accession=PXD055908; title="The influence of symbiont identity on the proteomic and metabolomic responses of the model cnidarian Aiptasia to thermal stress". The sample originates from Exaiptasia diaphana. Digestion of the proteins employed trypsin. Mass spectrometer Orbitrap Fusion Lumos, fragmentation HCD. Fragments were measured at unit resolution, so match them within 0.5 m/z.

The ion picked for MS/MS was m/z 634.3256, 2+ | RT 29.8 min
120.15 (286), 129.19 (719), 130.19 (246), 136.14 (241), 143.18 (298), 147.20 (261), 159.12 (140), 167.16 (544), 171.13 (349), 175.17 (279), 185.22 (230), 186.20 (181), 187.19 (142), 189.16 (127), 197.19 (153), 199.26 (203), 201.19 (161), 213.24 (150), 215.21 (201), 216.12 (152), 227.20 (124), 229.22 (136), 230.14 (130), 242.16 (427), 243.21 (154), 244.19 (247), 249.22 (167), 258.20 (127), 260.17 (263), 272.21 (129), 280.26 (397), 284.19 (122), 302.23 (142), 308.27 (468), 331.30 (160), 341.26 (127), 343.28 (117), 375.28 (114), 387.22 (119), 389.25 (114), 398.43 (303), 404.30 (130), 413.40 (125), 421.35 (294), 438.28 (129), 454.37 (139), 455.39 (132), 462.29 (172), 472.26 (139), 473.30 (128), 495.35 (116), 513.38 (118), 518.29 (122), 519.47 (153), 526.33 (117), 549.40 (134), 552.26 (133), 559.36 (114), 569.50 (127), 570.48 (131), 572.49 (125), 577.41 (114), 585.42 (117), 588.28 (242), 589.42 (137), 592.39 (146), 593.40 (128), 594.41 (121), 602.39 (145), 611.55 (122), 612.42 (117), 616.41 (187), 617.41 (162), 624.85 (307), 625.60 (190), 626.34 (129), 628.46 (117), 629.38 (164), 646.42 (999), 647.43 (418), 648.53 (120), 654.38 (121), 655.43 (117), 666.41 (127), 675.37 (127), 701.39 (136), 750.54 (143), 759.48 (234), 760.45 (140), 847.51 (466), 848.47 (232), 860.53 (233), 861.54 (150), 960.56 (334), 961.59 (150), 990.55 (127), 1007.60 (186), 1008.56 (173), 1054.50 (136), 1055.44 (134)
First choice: [+57.0215]-HLIPSC[+57.0215]QDLK 45%; else H[+57.0215]LIPSC[+57.0215]QDLK 15%
Too few site-determining ions to place the modification firmly.
Marked peaks for the first candidate: 147.20 y1; 375.28 y3; 750.54 y6; 847.51 y7; 960.56 y8; 308.27 b2; 421.35 b3; 518.29 b4; 129.19 y1-H2O; 990.55 b8-H2O; 167.16 a1; 280.26 a2; 624.85 prec-H2O(2+); 848.47 y7 isotope; 961.59 y8 isotope